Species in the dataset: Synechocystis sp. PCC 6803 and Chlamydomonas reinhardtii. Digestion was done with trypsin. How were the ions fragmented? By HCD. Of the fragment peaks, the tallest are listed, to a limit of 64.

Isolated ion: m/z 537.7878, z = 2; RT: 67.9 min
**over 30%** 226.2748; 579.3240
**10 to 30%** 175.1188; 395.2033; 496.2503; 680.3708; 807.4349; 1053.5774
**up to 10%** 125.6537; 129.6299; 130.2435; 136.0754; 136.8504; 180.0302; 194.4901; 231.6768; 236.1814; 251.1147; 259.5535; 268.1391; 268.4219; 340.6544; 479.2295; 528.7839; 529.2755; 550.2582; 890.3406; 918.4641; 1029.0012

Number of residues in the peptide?
Its length is 9 residues.

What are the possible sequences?
(pyro)-QRLDALYGR
Conf.: near certain
Runners-up: none

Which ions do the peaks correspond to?
579.3240 = y5 | 496.2503 = b4 | 807.4349 = y7 | 175.1188 = y1 | 395.2033 = y3 | 680.3708 = b6 | 529.2755 = precursor-17(2+) | 268.1391 = b2 | 136.0754 = immonium Y | 550.2582 = b5-17 | 251.1147 = b2-17 | 528.7839 = precursor-18(2+)

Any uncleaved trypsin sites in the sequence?
It contains 1, located after R2.

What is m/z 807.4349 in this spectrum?
m/z 807.4349 is due to y7, that is, the last 7 residues (LDALYGR), charge 1+.

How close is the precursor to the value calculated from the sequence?
Calculated m/z 537.7882 implies an error of -0.7 ppm.